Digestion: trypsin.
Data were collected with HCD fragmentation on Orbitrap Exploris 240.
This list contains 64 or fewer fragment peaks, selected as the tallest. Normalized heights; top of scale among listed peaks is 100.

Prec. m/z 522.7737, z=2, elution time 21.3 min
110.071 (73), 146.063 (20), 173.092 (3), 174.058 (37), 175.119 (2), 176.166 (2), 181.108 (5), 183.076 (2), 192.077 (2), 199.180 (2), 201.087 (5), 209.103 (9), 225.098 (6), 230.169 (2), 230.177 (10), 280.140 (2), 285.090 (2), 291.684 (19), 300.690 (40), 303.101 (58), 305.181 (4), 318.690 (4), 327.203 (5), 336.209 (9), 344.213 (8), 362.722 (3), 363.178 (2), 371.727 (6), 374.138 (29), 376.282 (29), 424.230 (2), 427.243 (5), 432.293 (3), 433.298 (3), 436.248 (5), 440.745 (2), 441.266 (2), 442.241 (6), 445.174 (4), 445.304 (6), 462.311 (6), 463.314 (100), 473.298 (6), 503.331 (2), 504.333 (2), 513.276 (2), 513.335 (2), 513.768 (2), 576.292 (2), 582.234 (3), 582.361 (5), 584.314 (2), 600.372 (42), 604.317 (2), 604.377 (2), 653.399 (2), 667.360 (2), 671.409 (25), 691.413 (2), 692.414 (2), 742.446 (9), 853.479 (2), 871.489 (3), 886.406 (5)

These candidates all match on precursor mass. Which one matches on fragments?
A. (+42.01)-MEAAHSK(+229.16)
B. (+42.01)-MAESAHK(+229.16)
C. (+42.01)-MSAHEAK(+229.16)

Answer A: (+42.01)-MEAAHSK(+229.16).

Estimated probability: 90%
Fragment annotation:
110.071 H immonium
146.063 a1
173.092 int. EA-CO
174.058 b1
181.108 int. AH-CO
183.076 int. EA-H2O
201.087 int. EA
209.103 int. AH
225.098 int. HS
280.140 int. AAH
285.090 b2-H2O
303.101 b2
327.203 y4-H2O++
336.209 y4++
362.722 y5-H2O++
371.727 y5++
374.138 b3
376.282 y1
427.243 y6-H2O++
436.248 y6++
445.174 b4
445.304 y2-H2O
463.314 y2
513.768 parent-H2O++
582.234 b5
582.361 y3-H2O
600.372 y3
653.399 y4-H2O
671.409 y4
742.446 y5
853.479 y6-H2O
871.489 y6